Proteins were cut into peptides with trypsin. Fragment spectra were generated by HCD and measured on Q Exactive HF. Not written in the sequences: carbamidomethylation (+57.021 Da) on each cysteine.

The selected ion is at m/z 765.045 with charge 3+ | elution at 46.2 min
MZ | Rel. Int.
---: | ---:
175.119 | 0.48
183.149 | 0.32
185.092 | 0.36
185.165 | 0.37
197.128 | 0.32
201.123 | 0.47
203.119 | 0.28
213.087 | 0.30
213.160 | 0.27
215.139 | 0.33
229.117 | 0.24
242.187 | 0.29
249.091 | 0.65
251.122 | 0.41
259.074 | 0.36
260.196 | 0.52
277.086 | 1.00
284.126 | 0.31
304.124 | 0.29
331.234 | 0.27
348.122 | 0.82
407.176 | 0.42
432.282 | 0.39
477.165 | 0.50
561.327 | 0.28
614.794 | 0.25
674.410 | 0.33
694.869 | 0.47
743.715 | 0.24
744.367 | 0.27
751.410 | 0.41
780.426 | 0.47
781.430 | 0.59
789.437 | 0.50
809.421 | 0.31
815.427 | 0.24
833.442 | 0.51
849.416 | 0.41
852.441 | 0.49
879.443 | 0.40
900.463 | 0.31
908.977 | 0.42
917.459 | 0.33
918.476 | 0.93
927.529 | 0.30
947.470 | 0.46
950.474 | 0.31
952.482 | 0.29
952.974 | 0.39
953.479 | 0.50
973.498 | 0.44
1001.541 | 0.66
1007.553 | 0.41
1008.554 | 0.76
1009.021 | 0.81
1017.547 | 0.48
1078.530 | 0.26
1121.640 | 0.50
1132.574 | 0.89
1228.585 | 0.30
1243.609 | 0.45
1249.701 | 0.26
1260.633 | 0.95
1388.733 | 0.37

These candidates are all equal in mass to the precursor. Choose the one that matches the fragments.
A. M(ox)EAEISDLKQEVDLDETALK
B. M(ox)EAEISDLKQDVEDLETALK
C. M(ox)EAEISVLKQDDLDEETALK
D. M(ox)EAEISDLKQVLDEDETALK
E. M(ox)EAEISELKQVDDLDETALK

Final answer: B, M(ox)EAEISDLKQDVEDLETALK.

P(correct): 99%
Ions assigned:
260.196: y2 +LK
331.234: y3 +A
432.282: y4 +T
561.327: y5 +E
674.410: y6 +L
789.437: y7 +D
918.476: y8 +E
1017.547: y9 +V
1132.574: y10 +D
1260.633: y11 +Q
1388.733: y12 +K
694.869: y12^2
751.410: y13^2 +L
852.441: y15^2 +SD
908.977: y16^2 +I
973.498: y17^2 +E
1009.021: y18^2 +A
277.086: b2 +M(ox)E
348.122: b3 +A
477.165: b4 +E
242.187: y2-H2O
900.463: y8-H2O
1243.609: y11-NH3
213.087: b2-CH4SO
259.074: b2-H2O
284.126: b3-CH4SO
249.091: a2
743.715: precursor-CH4SO^3
201.123: int(IS)
229.117: int(DL)